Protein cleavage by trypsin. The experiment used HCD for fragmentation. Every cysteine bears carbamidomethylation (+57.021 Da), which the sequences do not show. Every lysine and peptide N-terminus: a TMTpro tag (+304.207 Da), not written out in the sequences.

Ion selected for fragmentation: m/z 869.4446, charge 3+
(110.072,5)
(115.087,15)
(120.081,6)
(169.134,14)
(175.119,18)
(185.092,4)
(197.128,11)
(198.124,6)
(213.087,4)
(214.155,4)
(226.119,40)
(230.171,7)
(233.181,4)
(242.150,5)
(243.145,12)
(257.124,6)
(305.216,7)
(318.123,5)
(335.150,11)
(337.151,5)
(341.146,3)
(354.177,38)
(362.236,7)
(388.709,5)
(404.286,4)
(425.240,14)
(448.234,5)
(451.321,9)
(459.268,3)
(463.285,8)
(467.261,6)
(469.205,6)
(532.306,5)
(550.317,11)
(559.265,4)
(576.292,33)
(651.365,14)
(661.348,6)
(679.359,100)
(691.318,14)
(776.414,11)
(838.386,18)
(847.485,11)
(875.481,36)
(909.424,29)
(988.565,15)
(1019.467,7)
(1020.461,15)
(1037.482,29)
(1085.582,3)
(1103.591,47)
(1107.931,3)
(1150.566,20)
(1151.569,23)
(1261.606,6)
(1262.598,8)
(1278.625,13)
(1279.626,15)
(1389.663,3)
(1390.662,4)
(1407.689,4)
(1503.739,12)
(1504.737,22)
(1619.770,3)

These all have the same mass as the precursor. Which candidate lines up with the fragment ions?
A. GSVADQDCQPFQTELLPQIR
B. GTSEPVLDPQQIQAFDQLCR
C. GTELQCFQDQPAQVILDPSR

Best fit: B

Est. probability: 99%
Annotated peaks:
120.081: imm. F
169.134: internal-PV-CO
175.119: y1
185.092: internal-DP-CO
197.128: internal-PV
198.124: internal-PQ-CO
213.087: internal-DP
214.155: internal-QI-CO
226.119: internal-PQ
242.150: internal-QI
257.124: internal-QQ
305.216: whole tag
318.123: y2-NH3
335.150: y2
341.146: internal-DPQ
354.177: internal-PQQ
362.236: b1
425.240: internal-PVLD
448.234: y3
463.285: b2
467.261: internal-PQQI
469.205: internal-DPQQ
532.306: b3-H2O
550.317: b3
559.265: y4-NH3
576.292: y4
651.365: a4
661.348: b4-H2O
679.359: b4
691.318: y5
776.414: b5
838.386: y6
847.485: a6
875.481: b6
909.424: y7
988.565: b7
1019.467: y8-H2O
1020.461: y8-NH3
1037.482: y8
1085.582: b8-H2O
1103.591: b8
1150.566: y9
1151.569: y9 13C
1261.606: y10-NH3
1278.625: y10
1279.626: y10 13C
1389.663: y11-NH3
1390.662: y11-NH3 13C
1503.739: y12
1504.737: y12 13C